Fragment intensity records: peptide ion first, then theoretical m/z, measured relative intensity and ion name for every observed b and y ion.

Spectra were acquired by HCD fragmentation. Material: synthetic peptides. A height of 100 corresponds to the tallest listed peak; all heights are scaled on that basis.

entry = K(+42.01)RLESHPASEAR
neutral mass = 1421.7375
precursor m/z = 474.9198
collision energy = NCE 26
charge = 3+
175.119,3 (y1+)
246.156,20 (y2+)
315.664,100 (y6++)
384.193,2 (y7++)
397.219,31 (b6++)
427.709,13 (y8++)
445.746,3 (b7++)
462.231,20 (y4+)
481.264,8 (b8++)
524.780,3 (b9++)
533.268,20 (y5+)
569.341,16 (b4+)
589.302,16 (b10++)
624.820,4 (b11++)
630.321,80 (y6+)
656.373,21 (b5+)
793.432,55 (b6+)

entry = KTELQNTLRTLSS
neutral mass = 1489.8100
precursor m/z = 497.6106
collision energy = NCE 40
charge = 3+
106.050,100 (y1+)
193.082,49 (y2+)
230.150,16 (b2+)
338.703,3 (y6++)
359.193,23 (b3+)
472.277,33 (b4+)
542.809,19 (b9++)
563.315,41 (y5+)
593.333,10 (b10++)
600.335,13 (b5+)
676.399,61 (y6+)
714.378,12 (b6+)
777.446,22 (y7+)
891.489,25 (y8+)
928.510,7 (b8+)

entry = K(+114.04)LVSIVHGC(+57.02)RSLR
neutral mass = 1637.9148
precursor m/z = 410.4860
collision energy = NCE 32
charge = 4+
175.119,14 (y1+)
295.821,15 (y7+++)
328.843,5 (y8+++)
356.229,9 (b2+)
374.698,26 (y6++)
428.572,4 (y11+++)
443.227,64 (y7++)
455.298,5 (b3+)
466.266,3 (y12+++)
492.761,46 (y8++)
549.303,17 (y9++)
592.819,100 (y10++)
642.354,40 (y11++)
698.896,15 (y12++)

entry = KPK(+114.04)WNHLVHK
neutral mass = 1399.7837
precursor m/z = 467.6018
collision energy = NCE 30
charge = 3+
147.113,37 (y1+)
226.155,6 (b2+)
284.172,23 (y2+)
317.195,8 (y5++)
383.240,15 (y3+)
453.241,19 (b6++)
496.324,20 (y4+)
509.783,18 (b7++)
559.317,18 (b8++)
588.325,10 (y8++)
627.846,53 (b9++)
633.383,11 (y5+)
636.852,100 (y9++)
654.372,5 (b4+)
747.426,7 (y6+)
768.415,12 (b5+)
905.474,6 (b6+)
933.505,9 (y7+)
1018.558,6 (b7+)
1117.626,14 (b8+)

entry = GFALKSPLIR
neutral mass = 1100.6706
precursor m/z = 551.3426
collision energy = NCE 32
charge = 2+
175.119,15 (y1+)
205.097,42 (b2+)
276.134,96 (b3+)
288.203,2 (y2+)
357.237,13 (y6++)
389.218,8 (b4+)
413.779,11 (y7++)
449.298,28 (y8++)
498.340,32 (y4+)
517.313,1 (b5+)
522.832,7 (y9++)
585.372,100 (y5+)
604.345,6 (b6+)
713.467,83 (y6+)
814.482,2 (b8+)
826.551,27 (y7+)
897.588,18 (y8+)
927.566,1 (b9+)

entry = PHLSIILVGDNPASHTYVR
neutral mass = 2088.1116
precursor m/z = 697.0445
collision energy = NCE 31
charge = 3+
175.119,17 (y1+)
235.119,100 (b2+)
274.187,5 (y2+)
331.205,3 (b6++)
338.182,3 (y5++)
348.203,14 (b3+)
381.698,4 (y6++)
387.747,4 (b7++)
417.217,12 (y7++)
435.235,8 (b4+)
437.251,7 (y3+)
465.743,33 (y8++)
522.765,18 (y9++)
538.298,13 (y4+)
548.319,14 (b5+)
608.789,8 (y11++)
658.323,14 (y12++)
661.403,17 (b6+)
675.357,13 (y5+)
707.888,3 (b14++)
714.865,10 (y13++)
762.389,33 (y6+)
771.407,8 (y14++)
774.487,16 (b7+)
827.949,3 (y15++)
833.426,12 (y7+)
871.465,13 (y16++)
873.556,4 (b8+)
928.007,8 (y17++)
930.479,36 (y8+)
996.537,17 (y18++)
1044.522,19 (y9+)
1216.571,27 (y11+)
1315.639,12 (y12+)
1428.723,5 (y13+)
1541.807,2 (y14+)

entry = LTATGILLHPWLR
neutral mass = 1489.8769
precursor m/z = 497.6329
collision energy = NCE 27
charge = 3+
175.119,3 (y1+)
215.139,26 (b2+)
286.176,3 (b3+)
354.701,4 (y5++)
387.224,1 (b4+)
411.243,2 (y6++)
444.245,2 (b5+)
467.785,8 (y7++)
474.282,1 (y3+)
524.327,5 (y8++)
552.837,26 (y9++)
557.329,2 (b6+)
571.335,37 (y4+)
603.361,41 (y10++)
638.880,100 (y11++)
670.413,1 (b7+)
689.404,47 (y12++)
708.394,27 (y5+)
821.478,15 (y6+)
934.562,14 (y7+)
1104.668,2 (y9+)

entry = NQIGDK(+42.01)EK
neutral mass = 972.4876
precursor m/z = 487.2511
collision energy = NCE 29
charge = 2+
147.113,17 (y1+)
243.109,49 (b2+)
276.155,5 (y2+)
356.193,10 (b3+)
446.261,14 (y3+)
561.288,8 (y4+)
618.309,100 (y5+)
731.393,93 (y6+)
859.452,3 (y7+)

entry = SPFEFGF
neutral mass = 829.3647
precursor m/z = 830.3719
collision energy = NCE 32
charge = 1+
166.086,9 (y1+)
185.092,40 (b2+)
223.108,19 (y2+)
332.160,67 (b3+)
370.176,11 (y3+)
461.203,100 (b4+)
608.271,17 (b5+)
665.293,7 (b6+)
743.340,6 (y6+)

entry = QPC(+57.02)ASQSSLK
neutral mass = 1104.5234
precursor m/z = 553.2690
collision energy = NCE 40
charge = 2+
147.113,87 (y1+)
226.119,3 (b2+)
260.197,38 (y2+)
347.229,33 (y3+)
434.261,61 (y4+)
440.713,1 (y8++)
489.240,7 (y9++)
562.320,19 (y5+)
649.352,100 (y6+)
720.389,65 (y7+)
880.419,59 (y8+)
959.425,3 (b9+)
977.472,1 (y9+)